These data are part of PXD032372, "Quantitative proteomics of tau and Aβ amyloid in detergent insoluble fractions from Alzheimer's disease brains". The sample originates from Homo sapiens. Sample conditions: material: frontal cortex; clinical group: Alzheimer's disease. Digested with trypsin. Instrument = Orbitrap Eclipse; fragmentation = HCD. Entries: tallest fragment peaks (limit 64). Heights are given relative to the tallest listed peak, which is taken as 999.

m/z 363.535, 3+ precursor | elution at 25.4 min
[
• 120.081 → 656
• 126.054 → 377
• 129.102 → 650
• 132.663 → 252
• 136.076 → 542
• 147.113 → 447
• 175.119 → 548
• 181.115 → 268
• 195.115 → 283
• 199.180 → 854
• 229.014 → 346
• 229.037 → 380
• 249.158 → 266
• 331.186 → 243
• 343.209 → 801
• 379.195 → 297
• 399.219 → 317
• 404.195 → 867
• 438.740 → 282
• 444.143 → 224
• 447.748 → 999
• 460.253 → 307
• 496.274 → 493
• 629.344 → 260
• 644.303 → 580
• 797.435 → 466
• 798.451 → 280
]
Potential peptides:
- PPPPAPKPC[Carbamidomethyl]K (prob. 0.99)
Modified residues: carbamidomethylation on C9; Explained intensity: 50%; Backbone bonds with an ion: 6 of 9; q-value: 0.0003; Source protein: Arf-GAP with GTPase, ANK repeat and PH domain-containing protein 2 (AGAP2, Q99490); Protein positions: 182-191; Species: Homo sapiens; Precursor neutral mass: 1087.583 Da; Peptide ends: one end was not made by the enzyme; Order not shown by the fragments: P4-A5, P6-K7, P8-C9
Fragment matches:
y1-H2O	129.102
y1	147.113
b2	195.115
y9³⁺	331.186
b7²⁺	343.209
y7²⁺	399.219
y3	404.195
y8²⁺	447.748
b5	460.253
y9²⁺	496.274
y5	629.344
y7	797.435